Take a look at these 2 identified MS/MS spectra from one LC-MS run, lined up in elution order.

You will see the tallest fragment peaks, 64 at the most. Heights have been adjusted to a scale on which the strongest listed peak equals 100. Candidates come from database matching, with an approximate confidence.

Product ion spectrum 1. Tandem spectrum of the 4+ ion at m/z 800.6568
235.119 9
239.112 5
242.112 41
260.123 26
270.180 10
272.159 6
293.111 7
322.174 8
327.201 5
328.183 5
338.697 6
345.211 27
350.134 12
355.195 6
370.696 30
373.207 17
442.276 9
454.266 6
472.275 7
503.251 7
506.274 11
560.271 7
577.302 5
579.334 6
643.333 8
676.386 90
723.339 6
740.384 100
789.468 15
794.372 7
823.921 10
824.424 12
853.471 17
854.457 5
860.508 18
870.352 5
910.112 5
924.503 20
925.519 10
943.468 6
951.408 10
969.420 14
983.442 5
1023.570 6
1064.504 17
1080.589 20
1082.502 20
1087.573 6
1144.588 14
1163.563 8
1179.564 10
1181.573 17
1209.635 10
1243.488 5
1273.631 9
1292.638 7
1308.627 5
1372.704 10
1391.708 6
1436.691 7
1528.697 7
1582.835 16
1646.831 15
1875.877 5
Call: TTGIVLDSGDGVTHTVPIYEGYALPHAIM(ox)R
Match probability: 90%
Other candidates: none
Error: -1.2 ppm
Share of listed intensity explained: 78%
Neutral mass: 3198.598 Da
Identified fragments: 235.119 -> internal-PH; 239.112 -> internal-TH; 242.112 -> b3-H2O; 260.123 -> b3; 270.180 -> internal-GIV; 272.159 -> internal-TGI; 293.111 -> internal-YE; 328.183 -> internal-VLD; 338.697 -> y6-CH4SO^2; 345.211 -> a4; 350.134 -> internal-YEG; 355.195 -> b4-H2O; 370.696 -> y6^2; 373.207 -> b4; 442.276 -> y4-CH4SO; 454.266 -> b5-H2O; 472.275 -> b5; 503.251 -> internal-PIYE; 506.274 -> y4; 560.271 -> internal-PIYEG; 579.334 -> y5-CH4SO; 643.333 -> y5; 676.386 -> y6-CH4SO; 740.384 -> y6; 789.468 -> y7-CH4SO; 823.921 -> y14^2; 824.424 -> y14^2 13C; 853.471 -> y7; 860.508 -> y8-CH4SO; 910.112 -> y25^3; 924.503 -> y8; 1023.570 -> y9-CH4SO; 1080.589 -> y10-CH4SO; 1087.573 -> y9; 1144.588 -> y10; 1209.635 -> y11-CH4SO; 1273.631 -> y11; 1372.704 -> y12-CH4SO; 1436.691 -> y12; 1582.835 -> y14-CH4SO; 1646.831 -> y14

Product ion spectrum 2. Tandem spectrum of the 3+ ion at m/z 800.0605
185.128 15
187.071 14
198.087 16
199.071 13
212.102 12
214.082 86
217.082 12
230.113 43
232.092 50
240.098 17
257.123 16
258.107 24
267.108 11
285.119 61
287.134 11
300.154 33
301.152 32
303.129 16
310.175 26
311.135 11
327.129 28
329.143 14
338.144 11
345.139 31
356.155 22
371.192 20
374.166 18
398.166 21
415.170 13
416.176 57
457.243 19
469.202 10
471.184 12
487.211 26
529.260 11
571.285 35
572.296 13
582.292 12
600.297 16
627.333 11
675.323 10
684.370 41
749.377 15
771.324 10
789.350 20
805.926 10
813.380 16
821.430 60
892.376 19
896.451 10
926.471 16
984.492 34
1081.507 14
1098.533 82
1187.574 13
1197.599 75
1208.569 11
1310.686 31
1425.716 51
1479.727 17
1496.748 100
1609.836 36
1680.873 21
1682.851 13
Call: SGSAADTQAIADIVNYHLNFYK
Match probability: 99%
Other candidates: none
Error: -0.2 ppm
Share of listed intensity explained: 78%
Neutral mass: 2397.160 Da
Identified fragments: 185.128 -> internal-AI; 187.071 -> internal-AD; 199.071 -> internal-DT-H2O; 212.102 -> internal-TQ-H2O; 214.082 -> b3-H2O; 217.082 -> internal-DT; 230.113 -> internal-TQ; 232.092 -> b3; 258.107 -> internal-AAD; 285.119 -> b4-H2O; 287.134 -> internal-GSAA; 300.154 -> internal-IAD; 301.152 -> internal-TQA; 303.129 -> b4; 310.175 -> y2; 327.129 -> internal-DTQ-H2O; 345.139 -> internal-DTQ; 356.155 -> b5-H2O; 371.192 -> internal-AIAD; 374.166 -> b5; 415.170 -> internal-NYH; 416.176 -> internal-ADTQ; 457.243 -> y3; 471.184 -> b6-H2O; 571.285 -> y4; 684.370 -> y5; 771.324 -> b9-H2O; 821.430 -> y6; 896.451 -> y15-NH3^2; 984.492 -> y7; 1081.507 -> y8-NH3; 1098.533 -> y8; 1197.599 -> y9; 1310.686 -> y10; 1425.716 -> y11; 1479.727 -> y12-NH3; 1496.748 -> y12; 1609.836 -> y13; 1680.873 -> y14

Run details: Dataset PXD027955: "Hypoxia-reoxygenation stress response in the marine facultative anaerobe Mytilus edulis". The analysed material came from Mytilus edulis. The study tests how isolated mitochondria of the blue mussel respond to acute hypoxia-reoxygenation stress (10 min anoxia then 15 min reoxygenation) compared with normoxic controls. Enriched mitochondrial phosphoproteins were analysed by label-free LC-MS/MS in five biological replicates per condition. Digested with trypsin. Analysis was carried out on Q Exactive.